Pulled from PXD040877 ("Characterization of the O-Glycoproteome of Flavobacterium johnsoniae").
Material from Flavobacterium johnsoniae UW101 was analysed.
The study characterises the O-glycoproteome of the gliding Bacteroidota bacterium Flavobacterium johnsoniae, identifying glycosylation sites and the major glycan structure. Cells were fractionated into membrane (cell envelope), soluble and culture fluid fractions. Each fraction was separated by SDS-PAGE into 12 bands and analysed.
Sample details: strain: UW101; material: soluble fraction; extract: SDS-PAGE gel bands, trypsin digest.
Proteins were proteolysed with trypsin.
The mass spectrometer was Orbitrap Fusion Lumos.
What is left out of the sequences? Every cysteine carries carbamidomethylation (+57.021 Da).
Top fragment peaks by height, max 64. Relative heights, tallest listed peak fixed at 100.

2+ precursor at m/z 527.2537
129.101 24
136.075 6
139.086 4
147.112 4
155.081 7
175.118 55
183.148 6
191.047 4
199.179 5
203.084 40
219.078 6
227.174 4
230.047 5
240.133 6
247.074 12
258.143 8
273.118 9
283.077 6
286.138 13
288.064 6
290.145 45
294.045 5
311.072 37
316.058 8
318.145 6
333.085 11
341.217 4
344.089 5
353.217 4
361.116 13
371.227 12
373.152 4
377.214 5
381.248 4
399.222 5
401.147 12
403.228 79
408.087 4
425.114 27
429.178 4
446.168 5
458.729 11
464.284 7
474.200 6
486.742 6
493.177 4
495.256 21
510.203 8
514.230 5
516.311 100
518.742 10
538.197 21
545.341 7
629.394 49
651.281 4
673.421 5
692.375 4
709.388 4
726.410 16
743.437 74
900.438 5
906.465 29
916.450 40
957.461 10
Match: M[Oxidation]M[Dioxidation]NLLIDR (0.90)
Mods: oxidation on M1 and dioxidation on M2
Molecular formula: C42H76N12O15S2
Theoretical neutral mass: 1052.4995 Da
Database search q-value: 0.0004
Source protein: Glyoxalase (Fjoh_2844, A5FG01)
Position in protein: 113-120
Measured neutral mass: 1052.493 Da
Order not fixed by the main ion series: none
Fragment annotation:
| m/z | ion |
|---|---|
| 516.311 | y(4) |
| 403.228 | y(3) |
| 743.437 | y(6) |
| 175.118 | y(1) |
| 629.394 | y(5) |
| 290.145 | y(2) |
| 311.072 | b(2) |
| 906.465 | y(7) |
| 425.114 | b(3) |
| 538.197 | b(4) |
| 495.256 | precursor-CH4SO^2+ |
| 726.410 | y(6)-NH3 |
| 361.116 | b(3)-CH4SO |
| 247.074 | b(2)-CH4SO |
| 518.742 | precursor-NH3^2+ |
| 273.118 | y(2)-NH3 |
| 510.203 | a(4) |
| 474.200 | b(4)-CH4SO |
| 283.077 | a(2) |
| 199.179 | int LL-CO |
| 408.087 | b(3)-NH3 |
| 341.217 | int NLL |
| 651.281 | b(5) |
| 227.174 | int LL |